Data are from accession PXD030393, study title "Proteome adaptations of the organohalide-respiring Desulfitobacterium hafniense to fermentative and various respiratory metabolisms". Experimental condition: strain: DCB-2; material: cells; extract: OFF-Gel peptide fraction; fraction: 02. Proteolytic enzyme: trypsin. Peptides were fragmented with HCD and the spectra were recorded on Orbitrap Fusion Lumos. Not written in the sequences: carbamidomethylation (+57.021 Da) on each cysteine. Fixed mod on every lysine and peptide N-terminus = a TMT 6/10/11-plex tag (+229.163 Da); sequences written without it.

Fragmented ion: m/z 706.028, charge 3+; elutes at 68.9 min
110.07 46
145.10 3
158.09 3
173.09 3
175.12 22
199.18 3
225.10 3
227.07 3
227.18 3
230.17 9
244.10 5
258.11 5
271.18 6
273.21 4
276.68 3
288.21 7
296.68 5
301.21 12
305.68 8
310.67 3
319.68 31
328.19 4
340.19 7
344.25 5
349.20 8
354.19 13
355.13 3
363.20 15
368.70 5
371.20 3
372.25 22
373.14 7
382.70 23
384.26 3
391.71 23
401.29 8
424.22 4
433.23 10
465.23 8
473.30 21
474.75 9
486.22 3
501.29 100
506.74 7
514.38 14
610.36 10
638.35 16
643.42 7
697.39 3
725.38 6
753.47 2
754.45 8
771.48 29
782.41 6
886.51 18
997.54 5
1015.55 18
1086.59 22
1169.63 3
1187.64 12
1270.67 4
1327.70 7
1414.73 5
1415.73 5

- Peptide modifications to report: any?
  Yes (oxidation on M7).

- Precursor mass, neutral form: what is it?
  Taking the proton mass 1.00728 off the m/z and then multiplying by 3 gives 2115.062 Da.

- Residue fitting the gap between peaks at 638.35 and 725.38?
  The gap amounts to 87.03; the matching residue is serine (S) at residue mass 87.03.

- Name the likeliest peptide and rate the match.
  AAEHSGM(+15.99)TAEDQELLLR [0.99]

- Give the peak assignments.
  175.12 y1, 288.21 y2, 401.29 y3, 514.38 y4, 643.42 y5, 771.48 y6, 886.51 y7, 1015.55 y8, 1086.59 y9, 1187.64 y10, 301.21 b1, 372.25 b2, 501.29 b3, 638.35 b4, 319.68 b4^2+, 725.38 b5, 363.20 b5^2+, 782.41 b6, 391.71 b6^2+, 465.23 b7^2+, 158.09 y1-NH3, 271.18 y2-NH3, 384.26 y3-NH3, 753.47 y6-H2O, 754.45 y6-NH3, 997.54 y8-H2O, 1169.63 y10-H2O, 1270.67 y11-CH4SO, 1327.70 y12-CH4SO, 1414.73 y13-CH4SO, 310.67 b4-H2O^2+, 354.19 b5-H2O^2+, 382.70 b6-H2O^2+, 506.74 b8-H2O^2+, 273.21 a1, 344.25 a2, 473.30 a3, 610.36 a4, 697.39 a5, 145.10 internal-TA-CO, 173.09 internal-TA, 199.18 internal-LL-CO, 225.10 internal-HS, 227.18 internal-LL, 244.10 internal-DQ, 258.11 internal-QE, 355.13 internal-EDQ-H2O, 371.20 internal-QEL, 373.14 internal-EDQ, 486.22 internal-DQEL, 110.07 immonium H, 230.17 cleaved tag, 1415.73 y13-CH4SO isotope